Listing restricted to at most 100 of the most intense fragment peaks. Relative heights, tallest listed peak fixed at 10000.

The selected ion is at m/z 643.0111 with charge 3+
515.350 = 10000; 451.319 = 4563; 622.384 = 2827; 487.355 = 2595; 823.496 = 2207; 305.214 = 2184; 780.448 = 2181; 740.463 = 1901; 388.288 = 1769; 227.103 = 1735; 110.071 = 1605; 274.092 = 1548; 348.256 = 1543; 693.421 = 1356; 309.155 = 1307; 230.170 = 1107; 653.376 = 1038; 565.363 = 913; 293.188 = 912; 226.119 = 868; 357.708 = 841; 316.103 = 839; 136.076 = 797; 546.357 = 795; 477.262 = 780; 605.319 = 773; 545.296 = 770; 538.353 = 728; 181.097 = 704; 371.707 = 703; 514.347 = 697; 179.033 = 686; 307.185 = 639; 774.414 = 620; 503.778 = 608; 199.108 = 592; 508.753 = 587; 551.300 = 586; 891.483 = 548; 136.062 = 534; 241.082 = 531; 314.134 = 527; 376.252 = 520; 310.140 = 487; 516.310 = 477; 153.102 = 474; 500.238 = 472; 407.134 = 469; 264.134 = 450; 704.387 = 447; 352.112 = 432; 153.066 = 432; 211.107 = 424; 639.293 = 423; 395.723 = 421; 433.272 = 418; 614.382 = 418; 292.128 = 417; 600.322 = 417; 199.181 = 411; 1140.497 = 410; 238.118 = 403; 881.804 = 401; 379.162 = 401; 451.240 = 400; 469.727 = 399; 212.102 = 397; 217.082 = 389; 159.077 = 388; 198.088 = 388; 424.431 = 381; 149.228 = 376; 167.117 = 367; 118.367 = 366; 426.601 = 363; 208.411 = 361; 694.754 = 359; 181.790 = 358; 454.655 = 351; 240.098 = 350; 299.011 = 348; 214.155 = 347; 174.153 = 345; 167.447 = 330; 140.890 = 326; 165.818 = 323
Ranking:
  [TMTpro]-PIPQT[Phospho]PESAGNK[TMTpro] (99%)
Modifications: a TMTpro tag on the N-terminus, phosphorylation on T5 and a TMTpro tag on K12; Formula: C69[13C]14H138N17[15N]4O28P; Precursor error: +0.3 ppm; Matched intensity: 44%; Bond coverage: 8 of 11; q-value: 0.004; From protein: Nuclear pore complex protein Nup98-Nup96 (Nup98, P49793); Protein positions: 666-677; Neutral mass: 1926.011 Da
Annotation:
b2	515.350
y1	451.319
y3	622.384
a2	487.355
b5-H3PO4	823.496
tag ion	305.214
y5	780.448
b4	740.463
y4	693.421
y2	565.363
y8-H3PO4(2+)	545.296
y7(2+)	503.778
y6-H2O	891.483
int. PES	314.134
int. PQT[Phospho]	407.134

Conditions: The sample originates from Rattus norvegicus. Conditions of this sample: material: hippocampus; time: aged (70 weeks old at start); extract: phosphopeptide enrichment; tmt mix: ethanol gavage and water gavage rats; fraction: 11. Peptides were generated by digestion with trypsin. Mass spectrometer used: Q Exactive HF.